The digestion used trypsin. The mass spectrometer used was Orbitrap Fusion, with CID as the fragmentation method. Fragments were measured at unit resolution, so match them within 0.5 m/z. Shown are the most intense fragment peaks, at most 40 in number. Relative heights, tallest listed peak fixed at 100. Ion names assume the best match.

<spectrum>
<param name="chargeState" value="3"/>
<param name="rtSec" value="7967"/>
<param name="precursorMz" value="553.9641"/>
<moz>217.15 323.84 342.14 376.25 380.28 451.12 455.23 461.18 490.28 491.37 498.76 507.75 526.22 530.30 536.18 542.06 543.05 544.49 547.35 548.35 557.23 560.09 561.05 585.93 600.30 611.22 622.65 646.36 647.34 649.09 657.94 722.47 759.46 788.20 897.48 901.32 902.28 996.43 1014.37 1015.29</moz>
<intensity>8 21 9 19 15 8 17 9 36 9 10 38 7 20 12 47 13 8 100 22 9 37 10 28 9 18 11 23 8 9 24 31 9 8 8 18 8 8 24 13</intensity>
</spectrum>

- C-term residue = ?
  It is lysine (K).

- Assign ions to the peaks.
  376.25 -> y1 +K(tmt), 490.28 -> y2 +N, 547.35 -> y3 +G, 646.36 -> y4 +V, 323.84 -> y4 2+, 759.46 -> y5 +L, 380.28 -> y5 2+, 600.30 -> y9 2+, 657.94 -> y10 2+ +D, 722.47 -> y11 2+ +E, 217.15 -> b2 +DT, 461.18 -> b4 +ED, 560.09 -> b5 +V, 788.20 -> b7 +PM, 901.32 -> b8 +I, 451.12 -> b8 2+, 1014.37 -> b9 +L, 507.75 -> b9 2+, 557.23 -> b10 2+ +V, 585.93 -> b11 2+ +G, 530.30 -> y3-NH3, 996.43 -> b9-H2O, 498.76 -> b9-H2O 2+, 491.37 -> y2 isotope, 548.35 -> y3 isotope, 561.05 -> b5 isotope, 647.34 -> y4 isotope, 902.28 -> b8 isotope, 1015.29 -> b9 isotope

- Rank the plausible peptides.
  1) DTEDVPMILVGNK(tmt): very high, 99%

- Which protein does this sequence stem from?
  Ras-related protein Rap-1A (RAP1A, P62834), residues 105 to 117.

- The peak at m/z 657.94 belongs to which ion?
  At m/z 657.94 the ion is y10 2+, which denotes the last 10 residues (DVPMILVGNK), charge 2+.

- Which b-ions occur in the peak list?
  b2, b4, b5, b7, b8, b9, b10 and b11.